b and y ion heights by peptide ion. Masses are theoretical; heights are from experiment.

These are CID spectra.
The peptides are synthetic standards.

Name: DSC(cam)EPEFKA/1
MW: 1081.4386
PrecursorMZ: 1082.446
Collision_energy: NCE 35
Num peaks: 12
363.097 2 b3+
365.218 11 y3+
492.139 8 b4+
494.261 2 y4+
589.192 2 b5+
591.314 90 y5+
718.235 16 b6+
720.356 5 y6+
865.303 60 b7+
880.387 12 y7+
967.419 100 y8+
993.398 17 b8+

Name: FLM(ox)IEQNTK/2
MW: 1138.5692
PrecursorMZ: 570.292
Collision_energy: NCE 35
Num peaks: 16
248.160 4 y2+
261.160 22 b2+
310.156 1 y5++
362.203 11 y3+
408.195 51 b3+
440.216 75 y7++
490.262 24 y4+
521.279 16 b4+
619.305 60 y5+
650.322 12 b5+
732.389 90 y6+
778.380 6 b6+
879.424 100 y7+
892.423 4 b7+
992.508 3 y8+
993.471 6 b8+

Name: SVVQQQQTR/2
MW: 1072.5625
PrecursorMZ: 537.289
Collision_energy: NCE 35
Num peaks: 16
175.119 22 y1+
187.108 11 b2+
276.167 11 y2+
286.176 18 b3+
394.704 13 y6++
404.225 18 y3+
414.235 11 b4+
444.238 100 y7++
493.773 9 y8++
532.284 18 y4+
660.342 24 y5+
670.352 11 b6+
788.401 36 y6+
798.410 7 b7+
887.469 22 y7+
899.458 15 b8+

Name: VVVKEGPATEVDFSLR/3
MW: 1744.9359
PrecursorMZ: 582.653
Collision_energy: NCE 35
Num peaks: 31
175.119 1 y1+
199.144 13 b2+
288.203 6 y2+
298.213 4 b3+
368.703 8 y6++
375.235 18 y3+
390.734 2 b8++
426.307 2 b4+
433.224 4 y7++
441.258 9 b9++
483.748 24 y8++
505.779 71 b10++
522.303 28 y4+
555.350 45 b5+
567.793 2 y10++
596.304 2 y11++
612.372 28 b6+
637.330 100 y5+
660.825 2 y12++
686.361 6 b13++
724.873 13 y13++
729.877 8 b14++
736.399 47 y6+
774.407 81 y14++
780.461 12 b8+
786.419 5 b15++
823.941 7 y15++
865.441 10 y7+
881.509 6 b9+
966.489 3 y8+
1010.552 14 b10+

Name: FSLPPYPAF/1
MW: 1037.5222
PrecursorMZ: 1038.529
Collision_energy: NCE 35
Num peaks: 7
334.176 1 y3+
497.239 1 y4+
594.292 2 y5+
691.345 100 y6+
705.361 24 b6+
804.429 11 y7+
873.451 9 b8+

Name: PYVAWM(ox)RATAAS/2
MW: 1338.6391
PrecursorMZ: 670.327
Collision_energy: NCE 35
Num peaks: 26
248.124 3 y3+
261.123 26 b2+
288.659 1 y6++
349.172 2 y4+
360.192 21 b3+
420.209 3 y5+
431.229 15 b4+
455.216 2 y8++
460.726 9 b7++
490.735 3 y9++
496.245 5 b8++
540.269 13 y10++
546.768 40 b9++
576.310 45 y6+
582.287 100 b10++
617.308 68 b5+
621.800 15 y11++
723.345 21 y7+
764.344 11 b6+
909.425 45 y8+
920.445 9 b7+
980.462 44 y9+
991.482 2 b8+
1079.530 37 y10+
1092.530 21 b9+
1163.567 15 b10+

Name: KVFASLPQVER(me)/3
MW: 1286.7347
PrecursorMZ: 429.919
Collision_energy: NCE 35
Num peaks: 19
189.135 1 y1+
318.177 5 y2+
321.682 100 y5++
323.700 2 b6++
372.226 3 b7++
378.224 6 y6++
417.246 12 y3+
421.740 3 y7++
436.255 1 b8++
446.276 1 b4+
457.259 1 y8++
485.790 4 b9++
530.793 1 y9++
533.308 8 b5+
545.304 5 y4+
550.311 2 b10++
580.327 1 y10++
642.357 15 y5+
646.392 46 b6+

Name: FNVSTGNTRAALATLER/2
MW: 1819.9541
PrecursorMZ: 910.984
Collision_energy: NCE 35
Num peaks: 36
262.119 11 b2+
304.162 5 y2+
361.187 11 b3+
417.246 11 y3+
448.219 3 b4+
489.244 3 b9++
500.799 3 y9++
518.293 16 y4+
549.267 5 b5+
551.322 8 y10++
589.330 35 y5+
606.288 5 b6+
608.344 11 y11++
636.855 16 y12++
687.378 16 y13++
702.414 27 y6+
720.331 8 b7+
730.894 16 y14++
759.407 5 b15++
773.452 35 y7+
780.429 24 y15++
821.379 8 b8+
823.928 3 b16++
837.450 19 y16++
844.489 59 y8+
977.480 24 b9+
1000.590 5 y9+
1048.517 11 b10+
1101.637 8 y10+
1119.554 14 b11+
1215.680 5 y11+
1232.638 27 b12+
1303.675 32 b13+
1404.723 22 b14+
1517.807 14 b15+
1646.850 100 b16+

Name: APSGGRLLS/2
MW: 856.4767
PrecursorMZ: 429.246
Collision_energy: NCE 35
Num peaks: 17
169.097 17 b2+
219.134 5 y2+
256.129 5 b3+
313.151 3 b4+
320.182 2 b7++
332.218 5 y3+
345.201 16 y7++
370.172 6 b5+
376.724 65 b8++
393.727 100 y8++
526.273 2 b6+
545.341 5 y5+
602.362 10 y6+
639.357 15 b7+
689.394 49 y7+
752.441 6 b8+
786.447 2 y8+

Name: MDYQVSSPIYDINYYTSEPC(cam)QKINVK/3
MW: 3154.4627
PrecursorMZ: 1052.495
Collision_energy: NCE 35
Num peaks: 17
410.138 2 b3+
538.197 4 b4+
637.265 10 b5+
724.297 2 b6+
811.329 4 b7+
872.422 3 y14++
928.964 1 y15++
986.545 5 y8+
1021.466 3 b9+
1068.009 4 y17++
1124.551 1 y18++
1173.078 60 y19++
1216.594 34 y20++
1260.110 100 y21++
1309.644 30 y22++
1373.673 5 y23++
1455.205 1 y24++

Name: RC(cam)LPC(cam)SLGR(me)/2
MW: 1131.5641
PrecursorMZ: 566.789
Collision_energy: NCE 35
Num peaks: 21
189.135 19 y1+
246.156 10 y2+
264.142 1 b4++
303.655 2 y5++
317.139 9 b2+
352.181 8 y6++
359.240 6 y3+
408.723 2 y7++
430.223 41 b3+
444.215 5 b7++
446.272 13 y4+
472.726 3 b8++
527.276 6 b4+
606.303 4 y5+
687.307 14 b5+
703.356 79 y6+
774.339 24 b6+
816.440 53 y7+
887.423 42 b7+
944.444 100 b8+
976.470 64 y8+